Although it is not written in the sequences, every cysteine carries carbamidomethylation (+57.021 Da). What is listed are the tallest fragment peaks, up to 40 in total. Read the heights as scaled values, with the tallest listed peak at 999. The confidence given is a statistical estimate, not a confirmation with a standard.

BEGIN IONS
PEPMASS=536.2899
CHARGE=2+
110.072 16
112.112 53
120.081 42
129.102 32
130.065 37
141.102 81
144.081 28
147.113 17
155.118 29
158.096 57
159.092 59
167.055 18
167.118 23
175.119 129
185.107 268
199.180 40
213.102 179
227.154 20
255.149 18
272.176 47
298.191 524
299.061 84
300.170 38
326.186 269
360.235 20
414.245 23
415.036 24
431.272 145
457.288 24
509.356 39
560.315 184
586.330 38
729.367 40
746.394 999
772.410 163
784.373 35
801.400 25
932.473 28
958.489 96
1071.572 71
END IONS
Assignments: {"y(1)": 175.119, "y(3)": 360.235, "y(4)": 431.272, "y(5)": 560.315, "y(6)": 746.394, "y(7)": 932.473, "b(2)": 326.186, "y(4)-NH3": 414.245, "y(6)-NH3": 729.367, "a(1)": 112.112, "a(2)": 298.191, "p": 1071.572, "Imm-W": 159.092}
Ranking:
1) (+26.02)-IWWEAGKR, 80%
2) other, 20%
Observed mass: 1070.565 Da

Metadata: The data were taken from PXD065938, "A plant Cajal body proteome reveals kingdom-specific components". The sample was prepared from Nicotiana benthamiana. Recorded for this sample: material: leaf; extract: streptavidin-enriched biotinylated proteins; treatment: biotin labelling; method: Q Exactive HF, top7; pooled peak list. The protease used was trypsin. The peak lists were processed by MaxQuant, which moves fragments of known charge to their 1+ m/z.